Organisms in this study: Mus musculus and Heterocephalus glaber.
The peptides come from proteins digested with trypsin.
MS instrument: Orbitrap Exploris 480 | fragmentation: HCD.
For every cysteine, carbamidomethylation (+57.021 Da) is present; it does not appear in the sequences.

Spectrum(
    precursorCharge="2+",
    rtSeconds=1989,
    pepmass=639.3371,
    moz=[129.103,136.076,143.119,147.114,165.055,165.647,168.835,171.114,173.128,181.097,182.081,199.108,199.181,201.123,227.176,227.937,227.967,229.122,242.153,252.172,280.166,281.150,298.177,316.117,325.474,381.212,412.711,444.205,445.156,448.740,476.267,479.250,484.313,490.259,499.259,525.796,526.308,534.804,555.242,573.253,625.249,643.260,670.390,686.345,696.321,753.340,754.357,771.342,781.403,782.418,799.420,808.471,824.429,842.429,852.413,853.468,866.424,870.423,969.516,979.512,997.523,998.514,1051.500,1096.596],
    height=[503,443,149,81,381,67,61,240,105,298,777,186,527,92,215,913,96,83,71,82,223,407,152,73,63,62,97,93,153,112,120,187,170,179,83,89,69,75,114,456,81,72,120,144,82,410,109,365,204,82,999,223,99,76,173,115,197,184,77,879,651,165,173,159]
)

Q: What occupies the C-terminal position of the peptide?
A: Tyrosine, Y.

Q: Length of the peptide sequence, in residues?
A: 11 residues.

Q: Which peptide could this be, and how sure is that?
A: LLKEGEEPTVY (confidence 0.99)

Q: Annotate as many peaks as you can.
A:
136.076: imm. Y
171.114: internal PT-CO
173.128: internal TV-CO
181.097: internal PT-H2O
182.081: y1
199.108: internal PT
199.181: a2
201.123: internal TV
227.176: b2
280.166: internal PTV-H2O
281.150: y2
298.177: internal PTV
316.117: internal EGE
445.156: internal EGEE
448.740: b8 2+
479.250: y4
484.313: b4
490.259: b9-H2O 2+
499.259: b9 2+
781.403: b7-H2O
799.420: b7
979.512: b9-H2O
997.523: b9
1051.500: y9
1096.596: b10

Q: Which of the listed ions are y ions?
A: y1, y2, y4 and y9.

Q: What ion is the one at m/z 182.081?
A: Ion: y1. m/z: 182.081. Corresponds to the last residue (Y), charge 1+.

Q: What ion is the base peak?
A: m/z 799.420 is labelled b7, which refers to the first 7 residues (LLKEGEE), charge 1+.